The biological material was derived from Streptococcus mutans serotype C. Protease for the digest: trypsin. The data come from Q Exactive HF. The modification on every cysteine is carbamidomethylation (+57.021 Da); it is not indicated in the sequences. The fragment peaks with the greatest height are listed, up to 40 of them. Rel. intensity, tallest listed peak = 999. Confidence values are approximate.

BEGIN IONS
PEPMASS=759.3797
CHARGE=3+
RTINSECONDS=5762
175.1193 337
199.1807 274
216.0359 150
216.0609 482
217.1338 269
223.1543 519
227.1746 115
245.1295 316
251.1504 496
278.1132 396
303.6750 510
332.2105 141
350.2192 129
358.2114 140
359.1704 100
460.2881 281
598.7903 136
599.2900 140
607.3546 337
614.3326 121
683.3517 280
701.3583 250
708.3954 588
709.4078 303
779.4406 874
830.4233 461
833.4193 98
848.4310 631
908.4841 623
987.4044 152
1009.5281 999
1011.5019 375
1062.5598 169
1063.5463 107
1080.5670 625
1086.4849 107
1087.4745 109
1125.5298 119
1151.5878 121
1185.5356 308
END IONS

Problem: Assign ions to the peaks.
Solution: 175.1193 is y(1) +R, 460.2881 is y(4) +TLA, 607.3546 is y(5) +F, 708.3954 is y(6) +T, 779.4406 is y(7) +A, 908.4841 is y(8) +E, 1009.5281 is y(9) +T, 1080.5670 is y(10) +A, 251.1504 is b(2) +HI, 350.2192 is b(3) +V, 614.3326 is b(5) +YT, 701.3583 is b(6) +S, 848.4310 is b(7) +F, 1011.5019 is b(8) +Y, 1125.5298 is b(9) +N, 598.7903 is b(10)++ +A, 1062.5598 is y(10)-H2O, 1063.5463 is y(10)-NH3, 332.2105 is b(3)-H2O, 683.3517 is b(6)-H2O, 830.4233 is b(7)-H2O, 223.1543 is a(2), 278.1132 is int. YN, 599.2900 is b(10)++ M+1

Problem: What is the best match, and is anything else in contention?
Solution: HIVYTSFYNAATEATFTLAR
Certainty: 99%
Could also be: none found

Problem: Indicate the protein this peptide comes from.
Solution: SDR family oxidoreductase (IGS65_004125, A0AAX1K660), residues 94 to 113.

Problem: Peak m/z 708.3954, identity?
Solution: m/z 708.3954 corresponds to y(6), i.e. the last 6 residues (TFTLAR), charge 1+.